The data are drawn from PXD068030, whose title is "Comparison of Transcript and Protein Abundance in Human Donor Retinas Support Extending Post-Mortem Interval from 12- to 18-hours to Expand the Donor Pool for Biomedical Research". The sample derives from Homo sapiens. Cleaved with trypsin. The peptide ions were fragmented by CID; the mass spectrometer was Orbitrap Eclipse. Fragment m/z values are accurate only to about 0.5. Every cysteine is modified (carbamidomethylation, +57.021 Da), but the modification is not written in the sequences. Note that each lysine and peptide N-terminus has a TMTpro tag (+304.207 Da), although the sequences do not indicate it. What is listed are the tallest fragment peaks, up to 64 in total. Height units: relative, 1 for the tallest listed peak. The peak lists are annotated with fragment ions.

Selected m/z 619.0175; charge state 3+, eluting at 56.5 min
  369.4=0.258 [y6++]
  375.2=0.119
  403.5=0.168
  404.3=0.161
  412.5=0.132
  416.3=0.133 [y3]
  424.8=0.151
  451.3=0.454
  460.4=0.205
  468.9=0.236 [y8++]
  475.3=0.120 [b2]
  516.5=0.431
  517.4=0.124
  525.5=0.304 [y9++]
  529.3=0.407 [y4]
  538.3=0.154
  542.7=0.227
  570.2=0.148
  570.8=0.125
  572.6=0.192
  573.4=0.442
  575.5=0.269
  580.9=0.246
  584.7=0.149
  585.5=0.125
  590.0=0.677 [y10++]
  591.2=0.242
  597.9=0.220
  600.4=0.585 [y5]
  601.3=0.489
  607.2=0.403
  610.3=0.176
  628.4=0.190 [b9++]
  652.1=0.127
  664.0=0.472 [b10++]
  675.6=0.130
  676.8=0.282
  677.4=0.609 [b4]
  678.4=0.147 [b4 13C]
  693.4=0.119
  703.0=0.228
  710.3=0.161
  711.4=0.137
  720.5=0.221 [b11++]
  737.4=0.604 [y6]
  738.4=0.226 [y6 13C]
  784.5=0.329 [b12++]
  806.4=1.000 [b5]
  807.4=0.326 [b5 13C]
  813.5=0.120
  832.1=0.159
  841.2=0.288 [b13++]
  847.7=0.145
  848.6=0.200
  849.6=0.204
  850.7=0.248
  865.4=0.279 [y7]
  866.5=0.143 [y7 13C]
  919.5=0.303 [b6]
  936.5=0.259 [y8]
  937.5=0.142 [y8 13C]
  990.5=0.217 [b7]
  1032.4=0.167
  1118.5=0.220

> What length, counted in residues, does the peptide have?
Residues: 14.

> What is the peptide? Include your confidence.
VASDEIAQHALQLR (very strong)

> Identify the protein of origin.
Mitochondrial disaggregase (CLPB, Q9H078), residues 497 to 510.

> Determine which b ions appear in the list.
b2, b4, b5, b6, b7, b9, b10, b11, b12 and b13.